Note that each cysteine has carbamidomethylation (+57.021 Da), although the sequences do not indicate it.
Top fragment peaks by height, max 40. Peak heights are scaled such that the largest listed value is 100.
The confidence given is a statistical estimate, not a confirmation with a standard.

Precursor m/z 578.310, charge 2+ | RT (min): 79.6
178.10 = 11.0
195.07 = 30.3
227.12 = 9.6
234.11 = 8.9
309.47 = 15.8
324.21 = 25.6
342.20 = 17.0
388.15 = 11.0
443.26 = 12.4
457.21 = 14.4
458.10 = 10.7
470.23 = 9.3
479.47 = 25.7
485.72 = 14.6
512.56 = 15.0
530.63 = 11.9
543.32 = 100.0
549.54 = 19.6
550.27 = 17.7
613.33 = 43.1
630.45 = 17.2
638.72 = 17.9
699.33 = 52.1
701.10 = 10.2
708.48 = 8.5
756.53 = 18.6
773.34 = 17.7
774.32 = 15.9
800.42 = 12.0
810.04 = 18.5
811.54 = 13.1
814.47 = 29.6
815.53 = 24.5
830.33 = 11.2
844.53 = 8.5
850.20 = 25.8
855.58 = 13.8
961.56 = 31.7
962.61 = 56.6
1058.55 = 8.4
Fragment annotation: b2-NH3 at 178.10, b2 at 195.07, y2 at 234.11, b3-H2O at 324.21, b3 at 342.20, b4 at 457.21, y5 at 543.32, b6 at 613.33, y7 at 699.33, y8 at 814.47, y9 at 961.56
Top candidate: GHFDGVPVISK
Probability correct: 99%
Calculated mass: 1154.6084 Da; Cleavages seen: 5 of 10; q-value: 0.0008; Source protein: Inter-alpha-trypsin inhibitor heavy chain H2 (ITIH2, P19823); Location: 232-242; Organism: Homo sapiens; Peptide ends: one end was not made by the enzyme; Order taken from the database: G1-H2, G5-V6, P7-I9, S10-K11

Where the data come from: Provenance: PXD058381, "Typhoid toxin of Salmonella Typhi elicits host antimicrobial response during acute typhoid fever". The sample was sourced from Homo sapiens. Cleavage enzyme: trypsin. Acquisition details: instrument LTQ Orbitrap Elite, fragmentation CID. Expect fragment mass errors of up to 0.5 m/z.